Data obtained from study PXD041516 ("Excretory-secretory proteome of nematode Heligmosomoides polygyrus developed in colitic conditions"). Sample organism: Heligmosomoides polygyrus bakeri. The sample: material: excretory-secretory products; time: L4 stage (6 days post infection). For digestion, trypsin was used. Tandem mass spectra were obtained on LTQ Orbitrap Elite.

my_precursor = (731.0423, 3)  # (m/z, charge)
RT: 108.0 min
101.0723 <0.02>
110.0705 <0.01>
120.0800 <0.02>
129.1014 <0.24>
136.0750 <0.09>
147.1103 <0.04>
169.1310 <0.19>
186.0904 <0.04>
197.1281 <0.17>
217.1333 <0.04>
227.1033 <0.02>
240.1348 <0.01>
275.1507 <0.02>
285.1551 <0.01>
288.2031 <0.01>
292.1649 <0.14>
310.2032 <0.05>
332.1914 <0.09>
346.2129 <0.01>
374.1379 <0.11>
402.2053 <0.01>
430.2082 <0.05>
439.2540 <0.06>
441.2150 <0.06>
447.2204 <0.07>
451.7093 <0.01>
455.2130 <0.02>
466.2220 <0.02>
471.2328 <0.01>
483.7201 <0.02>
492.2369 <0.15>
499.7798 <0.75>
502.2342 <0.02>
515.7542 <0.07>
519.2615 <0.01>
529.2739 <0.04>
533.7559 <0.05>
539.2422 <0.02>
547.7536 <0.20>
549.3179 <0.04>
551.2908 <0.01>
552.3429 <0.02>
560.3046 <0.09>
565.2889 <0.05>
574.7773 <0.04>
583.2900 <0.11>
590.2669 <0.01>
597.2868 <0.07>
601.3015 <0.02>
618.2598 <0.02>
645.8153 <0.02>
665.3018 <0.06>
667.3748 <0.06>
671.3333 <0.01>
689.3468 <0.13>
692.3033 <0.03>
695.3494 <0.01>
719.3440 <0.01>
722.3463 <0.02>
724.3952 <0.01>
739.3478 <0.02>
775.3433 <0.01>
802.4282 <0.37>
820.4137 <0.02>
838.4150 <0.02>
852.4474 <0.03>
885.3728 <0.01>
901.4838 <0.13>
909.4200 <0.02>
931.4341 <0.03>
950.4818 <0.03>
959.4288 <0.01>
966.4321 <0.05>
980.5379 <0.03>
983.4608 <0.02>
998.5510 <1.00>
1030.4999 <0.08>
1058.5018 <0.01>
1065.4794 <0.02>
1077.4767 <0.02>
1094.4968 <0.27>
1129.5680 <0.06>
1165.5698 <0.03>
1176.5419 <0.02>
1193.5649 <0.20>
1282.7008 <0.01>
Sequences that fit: {"YKPEM[Oxidation]PFGQVPVLEIDGQK": "very high, 99%"}
Elemental formula: C100H155N23O30S
Calculated mass: 2190.1031 Da
Error: +0.9 ppm
Matched intensity: 77%
Species: Heligmosomoides polygyrus
Peak annotations: 147.1103 = y1 | 332.1914 = y3 | 447.2204 = y4 | 560.3046 = y5 | 689.3468 = y6 | 802.4282 = y7 | 998.5510 = y9 | 499.7798 = y9^2 | 549.3179 = y10^2 | 1282.7008 = y12 | 950.4818 = y17^2 | 292.1649 = b2 | 665.3018 = b5 | 909.4200 = b7 | 455.2130 = b7^2 | 966.4321 = b8 | 483.7201 = b8^2 | 1094.4968 = b9 | 547.7536 = b9^2 | 1193.5649 = b10 | 597.2868 = b10^2 | 645.8153 = b11^2 | 695.3494 = b12^2 | 129.1014 = y1-18 | 671.3333 = y6-18 | 980.5379 = y9-18 | 601.3015 = b5-64 | 1030.4999 = b9-64 | 1077.4767 = b9-17 | 539.2422 = b9-17^2 | 1129.5680 = b10-64 | 1176.5419 = b10-17 | 1165.5698 = a10 | 197.1281 = internal VP | 227.1033 = internal PE | 285.1551 = internal GQV | 374.1379 = internal PEM[Oxidation] | 430.2082 = internal PFGQ | 439.2540 = internal PVLE | 502.2342 = internal KPEM[Oxidation] | 529.2739 = internal PFGQV | 552.3429 = internal PVLEI | 618.2598 = internal PEM[Oxidation]PF | 101.0723 = Q immonium | 120.0800 = F immonium | 136.0750 = Y immonium